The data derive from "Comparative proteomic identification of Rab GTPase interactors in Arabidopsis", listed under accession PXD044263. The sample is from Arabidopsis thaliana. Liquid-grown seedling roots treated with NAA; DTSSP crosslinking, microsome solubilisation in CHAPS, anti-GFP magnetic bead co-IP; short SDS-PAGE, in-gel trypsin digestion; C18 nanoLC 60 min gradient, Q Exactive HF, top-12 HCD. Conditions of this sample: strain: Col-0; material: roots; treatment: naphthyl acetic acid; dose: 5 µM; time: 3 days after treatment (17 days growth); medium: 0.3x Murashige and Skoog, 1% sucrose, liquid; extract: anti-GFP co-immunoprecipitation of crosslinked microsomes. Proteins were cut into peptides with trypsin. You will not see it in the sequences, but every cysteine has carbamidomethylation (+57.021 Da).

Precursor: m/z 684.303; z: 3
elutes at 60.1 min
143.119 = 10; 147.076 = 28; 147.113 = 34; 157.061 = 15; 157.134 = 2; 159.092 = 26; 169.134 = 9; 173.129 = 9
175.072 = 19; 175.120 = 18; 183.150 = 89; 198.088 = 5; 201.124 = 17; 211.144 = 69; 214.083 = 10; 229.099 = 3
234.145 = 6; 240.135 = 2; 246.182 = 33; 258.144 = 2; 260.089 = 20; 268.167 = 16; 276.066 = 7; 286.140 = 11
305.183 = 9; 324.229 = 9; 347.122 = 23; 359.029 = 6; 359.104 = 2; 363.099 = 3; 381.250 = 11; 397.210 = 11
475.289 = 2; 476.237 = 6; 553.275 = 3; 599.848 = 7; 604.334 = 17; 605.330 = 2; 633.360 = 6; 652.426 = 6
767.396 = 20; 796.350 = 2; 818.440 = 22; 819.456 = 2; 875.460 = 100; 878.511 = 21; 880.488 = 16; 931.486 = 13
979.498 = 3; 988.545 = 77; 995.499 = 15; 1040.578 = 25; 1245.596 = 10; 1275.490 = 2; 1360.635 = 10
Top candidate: SSGDLACDSYDLYKDDVK
Chance of being right: 0.99
Modified residues: only the fixed ones; Chemical formula: C86H131N21O35S; Calculated monoisotopic mass: 2049.8837 Da; Intensity explained: 32%; Backbone bonds with an ion: 12 of 17; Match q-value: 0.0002; Observed mass: 2049.887 Da; Order taken from the database: G3-D4, A6-C7, S9-Y10
Marked peaks:
mz,ion
147.076,a2+
147.113,y1+
157.061,b2-H2O+
175.072,b2+
214.083,b3-H2O+
246.182,y2+
260.089,internal-SGD
286.140,internal-GDL
347.122,b4+
363.099,internal-CDS
476.237,y4+
604.334,y5+
767.396,y6+
796.350,y13++
880.488,y7+
995.499,y8+
1245.596,y10+
1360.635,y11+